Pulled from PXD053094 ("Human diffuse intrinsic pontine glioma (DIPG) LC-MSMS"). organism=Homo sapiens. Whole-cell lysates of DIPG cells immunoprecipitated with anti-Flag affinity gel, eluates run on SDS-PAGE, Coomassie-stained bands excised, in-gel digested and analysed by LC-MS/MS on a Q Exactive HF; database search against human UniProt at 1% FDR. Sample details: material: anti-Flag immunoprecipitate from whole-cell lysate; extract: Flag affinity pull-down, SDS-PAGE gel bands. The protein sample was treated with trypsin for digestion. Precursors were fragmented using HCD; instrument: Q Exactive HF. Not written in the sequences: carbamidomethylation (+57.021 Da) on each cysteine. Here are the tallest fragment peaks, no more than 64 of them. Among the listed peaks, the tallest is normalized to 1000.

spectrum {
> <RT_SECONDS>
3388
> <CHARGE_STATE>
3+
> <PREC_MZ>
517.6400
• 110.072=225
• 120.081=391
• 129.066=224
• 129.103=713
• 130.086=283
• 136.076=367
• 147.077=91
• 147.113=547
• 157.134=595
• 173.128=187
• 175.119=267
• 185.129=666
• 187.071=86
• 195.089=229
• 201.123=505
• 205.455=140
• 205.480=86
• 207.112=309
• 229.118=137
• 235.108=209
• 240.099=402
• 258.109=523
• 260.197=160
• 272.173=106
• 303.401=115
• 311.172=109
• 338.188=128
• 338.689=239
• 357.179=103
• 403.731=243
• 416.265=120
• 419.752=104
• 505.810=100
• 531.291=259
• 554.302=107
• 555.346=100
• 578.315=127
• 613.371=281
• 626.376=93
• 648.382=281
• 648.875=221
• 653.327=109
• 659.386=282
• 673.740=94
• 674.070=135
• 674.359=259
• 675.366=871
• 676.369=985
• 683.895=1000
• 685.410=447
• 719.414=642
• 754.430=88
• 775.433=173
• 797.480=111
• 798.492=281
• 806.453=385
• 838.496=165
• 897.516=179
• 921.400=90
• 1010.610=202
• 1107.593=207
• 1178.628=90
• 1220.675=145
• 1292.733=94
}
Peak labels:
mz,ion
147.113,y1
260.197,y2
613.371,y6
1010.610,y9
505.810,y9(2+)
555.346,y10(2+)
648.382,y12(2+)
683.895,y13(2+)
719.414,y14(2+)
185.129,b2
1220.675,b12
129.103,y1-H2O
130.086,y1-NH3
157.134,a2
240.099,AGE-H2O internal
258.109,AGE internal
357.179,AGEV internal
Match: IAAGEVIQRPANAIK, 99%
Formula: C68H119N21O20
Calculated monoisotopic mass: 1549.8940 Da
Mass error: +2.7 ppm
Bond coverage: 9 of 14
Protein's organism: Homo sapiens
Stretches of unproven order: G4-E5, I7-R9, P10-N12